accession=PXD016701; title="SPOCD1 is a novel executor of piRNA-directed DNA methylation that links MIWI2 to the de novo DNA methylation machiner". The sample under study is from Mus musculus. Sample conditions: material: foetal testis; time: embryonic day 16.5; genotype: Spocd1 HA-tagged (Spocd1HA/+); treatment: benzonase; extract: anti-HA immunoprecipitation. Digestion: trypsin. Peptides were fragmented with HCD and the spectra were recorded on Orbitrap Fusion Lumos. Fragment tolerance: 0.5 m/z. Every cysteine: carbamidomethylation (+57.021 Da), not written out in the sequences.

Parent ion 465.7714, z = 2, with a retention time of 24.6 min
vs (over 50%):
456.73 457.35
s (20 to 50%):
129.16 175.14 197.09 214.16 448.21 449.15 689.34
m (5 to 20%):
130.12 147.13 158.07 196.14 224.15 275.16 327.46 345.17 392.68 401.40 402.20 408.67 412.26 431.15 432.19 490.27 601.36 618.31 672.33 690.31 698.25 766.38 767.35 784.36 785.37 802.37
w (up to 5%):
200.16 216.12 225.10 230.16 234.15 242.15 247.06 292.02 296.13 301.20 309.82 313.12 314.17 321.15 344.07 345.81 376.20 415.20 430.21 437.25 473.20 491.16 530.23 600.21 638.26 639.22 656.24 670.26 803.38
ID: QIAQNTKK - 99%
Modified residues: none; Molecular formula: C39H71N13O13; Cleavages seen: 7 of 7; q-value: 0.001; Taxon: Mus musculus; Measured neutral mass: 929.528 Da
Annotated peaks:
  129.16 y1-H2O+
  147.13 y1+
  214.16 a2+
  224.15 b2-H2O+
  242.15 b2+
  275.16 y2+
  296.13 b3-NH3+
  313.12 b3+
  345.17 y6++
  376.20 y3+
  456.73 precursor-H2O++
  473.20 y4-NH3+
  490.27 y4+
  491.16 y4+ iso1
  600.21 y5-H2O+
  601.36 y5-NH3+
  618.31 y5+
  638.26 b6-H2O+
  656.24 b6+
  672.33 y6-NH3+
  689.34 y6+
  690.31 y6+ iso1
  766.38 b7-H2O+
  784.36 b7+
  785.37 y7-NH3+
  802.37 y7+